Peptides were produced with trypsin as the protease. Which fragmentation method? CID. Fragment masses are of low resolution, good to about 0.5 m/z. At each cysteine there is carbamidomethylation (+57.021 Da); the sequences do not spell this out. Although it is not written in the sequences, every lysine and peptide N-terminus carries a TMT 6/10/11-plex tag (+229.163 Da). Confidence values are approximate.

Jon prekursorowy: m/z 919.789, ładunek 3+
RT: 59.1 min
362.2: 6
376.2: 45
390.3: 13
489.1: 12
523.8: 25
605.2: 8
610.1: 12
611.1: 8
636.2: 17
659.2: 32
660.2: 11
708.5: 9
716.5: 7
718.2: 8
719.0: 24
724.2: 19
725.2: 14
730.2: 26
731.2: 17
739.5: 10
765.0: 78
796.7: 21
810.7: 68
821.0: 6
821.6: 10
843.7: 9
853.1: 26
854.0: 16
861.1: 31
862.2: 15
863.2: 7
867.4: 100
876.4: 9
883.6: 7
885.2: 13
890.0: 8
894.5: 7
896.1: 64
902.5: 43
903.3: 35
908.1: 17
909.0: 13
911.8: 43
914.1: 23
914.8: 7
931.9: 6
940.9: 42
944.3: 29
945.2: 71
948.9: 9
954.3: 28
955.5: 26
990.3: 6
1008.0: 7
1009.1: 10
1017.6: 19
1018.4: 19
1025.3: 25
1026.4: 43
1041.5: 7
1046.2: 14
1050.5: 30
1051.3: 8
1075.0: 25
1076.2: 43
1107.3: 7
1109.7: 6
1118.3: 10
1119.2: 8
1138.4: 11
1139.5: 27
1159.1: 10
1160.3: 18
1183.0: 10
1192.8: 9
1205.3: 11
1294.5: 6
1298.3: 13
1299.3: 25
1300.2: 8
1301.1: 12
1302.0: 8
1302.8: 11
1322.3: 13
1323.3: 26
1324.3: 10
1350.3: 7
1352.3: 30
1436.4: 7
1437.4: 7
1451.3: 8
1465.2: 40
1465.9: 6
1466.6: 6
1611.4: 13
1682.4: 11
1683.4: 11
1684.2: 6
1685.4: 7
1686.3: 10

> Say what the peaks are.
376.2: y_1 +K, 610.1: y_3 +SF, 724.2: y_4 +N, 853.1: y_5 +E, 954.3: y_6 +T, 1025.3: y_7 +A, 1138.4: y_8 +I, 1298.3: y_9 +C, 885.2: y_13 2+, 948.9: y_14 2+ +Q, 1050.5: y_16 2+ +SD, 1107.3: y_17 2+ +D, 659.2: b_4, 861.1: b_6 +SD, 1046.2: b_8 +QG, 1322.3: b_10 +LY, 730.2: b_11 2+ +H, 810.7: b_12 2+ +C, 867.4: b_13 2+ +I, 902.5: b_14 2+ +A, 1017.6: b_16 2+ +TE, 1118.3: b_18 2+ +NS, 660.2: b_4 isotope, 854.0: y_5 isotope, 862.2: b_6 isotope

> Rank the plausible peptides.
SVQDSDQGLYHCIATENSFK, secure

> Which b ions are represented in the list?
b4, b6, b8, b10, b11, b12, b13, b14, b16 and b18.

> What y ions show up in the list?
y1, y3, y4, y5, y6, y7, y8, y9, y13, y14, y16 and y17.

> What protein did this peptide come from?
Semaphorin-3C (Sema3c, Q62181), residues 632 to 651.